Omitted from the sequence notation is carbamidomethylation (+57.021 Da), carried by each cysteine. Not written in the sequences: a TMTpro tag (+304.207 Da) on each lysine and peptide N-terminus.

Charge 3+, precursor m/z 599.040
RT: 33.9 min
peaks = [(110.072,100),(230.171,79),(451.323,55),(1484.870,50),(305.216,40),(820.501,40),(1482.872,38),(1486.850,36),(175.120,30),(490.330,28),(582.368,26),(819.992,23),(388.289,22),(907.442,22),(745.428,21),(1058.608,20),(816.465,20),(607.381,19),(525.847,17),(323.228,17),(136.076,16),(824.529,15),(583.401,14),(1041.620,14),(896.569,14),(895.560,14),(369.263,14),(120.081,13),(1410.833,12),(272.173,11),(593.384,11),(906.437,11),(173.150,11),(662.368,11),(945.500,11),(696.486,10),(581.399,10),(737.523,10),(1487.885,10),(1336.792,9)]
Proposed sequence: KIEAYMK (0.99)
Modified residues: only the fixed ones; Theoretical neutral mass: 1794.0895 Da; Bonds covered: 6 of 6; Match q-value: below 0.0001; Protein match: Inositol-tetrakisphosphate 1-kinase (Itpk1, Q8BYN3); Position in protein: 115-121; Taxon: Mus musculus; Order not fixed by the main ion series: none
Peak identities: 136.08 = imm Y, 305.22 = whole tag, 369.26 = b1++, 451.32 = y1, 490.33 = b3++, 525.85 = b4++, 582.37 = y2, 607.38 = b5++, 737.52 = b1, 745.43 = y3, 816.47 = y4, 945.50 = y5, 1058.61 = y6

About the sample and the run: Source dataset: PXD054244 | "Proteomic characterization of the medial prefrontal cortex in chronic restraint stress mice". Sample source (organism): Mus musculus. Sample conditions: material: medial prefrontal cortex. Digestion of the proteins employed trypsin. Data acquired on Orbitrap Fusion Lumos.